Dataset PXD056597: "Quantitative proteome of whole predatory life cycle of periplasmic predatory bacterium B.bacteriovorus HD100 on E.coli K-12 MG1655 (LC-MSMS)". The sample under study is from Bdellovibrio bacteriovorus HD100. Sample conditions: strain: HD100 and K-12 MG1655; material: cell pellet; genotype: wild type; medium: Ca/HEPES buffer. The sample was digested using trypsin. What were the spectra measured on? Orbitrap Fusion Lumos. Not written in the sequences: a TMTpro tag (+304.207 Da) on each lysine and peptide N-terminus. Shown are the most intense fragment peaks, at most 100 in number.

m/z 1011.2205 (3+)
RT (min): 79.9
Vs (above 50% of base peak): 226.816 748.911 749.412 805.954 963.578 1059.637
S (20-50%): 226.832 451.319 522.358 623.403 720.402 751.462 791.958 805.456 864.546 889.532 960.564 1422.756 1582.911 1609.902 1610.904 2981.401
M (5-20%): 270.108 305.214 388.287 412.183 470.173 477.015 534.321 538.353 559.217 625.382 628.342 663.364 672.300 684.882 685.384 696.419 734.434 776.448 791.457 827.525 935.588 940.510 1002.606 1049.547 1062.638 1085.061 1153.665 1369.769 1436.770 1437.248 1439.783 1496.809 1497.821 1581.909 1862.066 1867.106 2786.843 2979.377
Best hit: TGRPTYQFLAGIPGDSMAIQTAK
Estimated probability: 99%
Formula: C123[13C]14H221N31[15N]4O39S | Calculated monoisotopic mass: 3030.6458 Da | Precursor error: -2.0 ppm | Share of listed intensity explained: 51% | From protein: Endonuclease MutS2 (mutS, Q6MNH7) | Position in protein: 468-490 | Order taken from the database: T1-F8, P13-D15, S16-M17
Annotated peaks: 270.108 PGD internal, 305.214 cleaved tag, 451.319 y1, 522.358 y2, 559.217 PGDSMA internal, 623.403 y3, 628.342 b8++, 684.882 b9++, 685.384 b9++ 13C, 720.402 b10++, 734.434 y4-NH3, 748.911 b11++, 749.412 b11++ 13C, 751.462 y4, 805.456 b12++, 805.954 b12++ 13C, 864.546 y5, 935.588 y6, 1153.665 y8, 1422.756 y11, 1439.783 b10, 1496.809 b11, 1497.821 b11 13C, 1581.909 a12, 1609.902 b12, 1610.904 b12 13C